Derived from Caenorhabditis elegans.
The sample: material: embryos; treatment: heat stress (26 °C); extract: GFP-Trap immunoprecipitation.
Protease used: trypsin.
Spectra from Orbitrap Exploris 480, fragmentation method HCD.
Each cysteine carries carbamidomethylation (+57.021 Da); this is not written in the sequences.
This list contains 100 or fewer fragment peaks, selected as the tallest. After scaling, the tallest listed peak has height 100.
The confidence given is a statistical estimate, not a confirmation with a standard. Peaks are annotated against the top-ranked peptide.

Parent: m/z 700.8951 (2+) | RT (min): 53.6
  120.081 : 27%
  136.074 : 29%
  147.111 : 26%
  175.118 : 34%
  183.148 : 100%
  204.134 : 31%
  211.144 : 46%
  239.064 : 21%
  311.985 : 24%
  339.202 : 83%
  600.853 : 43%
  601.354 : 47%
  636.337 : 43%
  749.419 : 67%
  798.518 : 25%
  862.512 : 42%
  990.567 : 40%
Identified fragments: y1+ (147.111), int. PI-CO (183.148), y2+ (204.134), int. PI (211.144), int. PIQ (339.202), y11++ (600.853), y11++ isotope (601.354), y6+ (636.337), y7+ (749.419), y8+ (862.512), y9+ (990.567)
Rank 1: EAPIQILTAM(ox)IGK [high]
Modifications: oxidation on M10
Precursor error: +0.8 ppm
Species: Caenorhabditis elegans
Observed mass: 1399.776 Da
Residues whose order the peaks leave open: E1-A2, P3-I4, T8-I11